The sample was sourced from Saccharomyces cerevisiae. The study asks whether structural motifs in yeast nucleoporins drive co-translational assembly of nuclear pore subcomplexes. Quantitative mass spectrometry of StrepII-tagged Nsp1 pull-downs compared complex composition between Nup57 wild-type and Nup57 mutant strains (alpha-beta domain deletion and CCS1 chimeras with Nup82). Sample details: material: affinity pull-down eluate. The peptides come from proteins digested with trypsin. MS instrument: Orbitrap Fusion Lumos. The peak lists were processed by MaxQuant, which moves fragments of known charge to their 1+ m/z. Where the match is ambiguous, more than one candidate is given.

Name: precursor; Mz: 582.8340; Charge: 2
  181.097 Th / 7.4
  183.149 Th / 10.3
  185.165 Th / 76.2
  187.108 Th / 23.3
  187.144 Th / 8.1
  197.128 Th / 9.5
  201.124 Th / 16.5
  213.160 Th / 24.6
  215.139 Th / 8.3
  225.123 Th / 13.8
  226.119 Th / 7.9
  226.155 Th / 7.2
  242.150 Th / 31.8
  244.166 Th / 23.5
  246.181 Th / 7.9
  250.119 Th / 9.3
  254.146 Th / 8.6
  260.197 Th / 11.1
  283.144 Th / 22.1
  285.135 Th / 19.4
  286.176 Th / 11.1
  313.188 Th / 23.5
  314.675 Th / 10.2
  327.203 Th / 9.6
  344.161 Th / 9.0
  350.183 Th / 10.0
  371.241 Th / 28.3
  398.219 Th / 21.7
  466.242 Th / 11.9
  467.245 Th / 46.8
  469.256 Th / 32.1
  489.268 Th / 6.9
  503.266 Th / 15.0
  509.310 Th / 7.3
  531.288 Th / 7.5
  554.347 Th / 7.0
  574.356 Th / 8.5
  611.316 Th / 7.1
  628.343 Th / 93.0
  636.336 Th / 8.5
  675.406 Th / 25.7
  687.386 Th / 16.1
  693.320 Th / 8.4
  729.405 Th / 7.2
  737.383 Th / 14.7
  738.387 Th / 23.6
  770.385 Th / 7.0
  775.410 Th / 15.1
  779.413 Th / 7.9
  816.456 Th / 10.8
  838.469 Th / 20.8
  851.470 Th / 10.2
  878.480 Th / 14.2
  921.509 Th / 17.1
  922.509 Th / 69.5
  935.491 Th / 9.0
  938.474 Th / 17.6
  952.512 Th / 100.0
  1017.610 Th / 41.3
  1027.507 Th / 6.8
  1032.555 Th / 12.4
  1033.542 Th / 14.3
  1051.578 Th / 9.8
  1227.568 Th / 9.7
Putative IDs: {"LVNYTSNLLK": "99%"}
Matched intensity: 24%; Bond coverage: 6 of 9; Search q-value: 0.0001; Protein: RNA polymerase I-specific transcription initiation factor RRN3 (RRN3, P36070); Position in protein: 208-217; Precursor neutral mass: 1163.653 Da
Marked peaks: 260.20 y2 | 574.36 y5 | 675.41 y6 | 838.47 y7 | 952.51 y8 | 1051.58 y9 | 213.16 b2 | 327.20 b3 | 935.49 y8-NH3 | 185.17 a2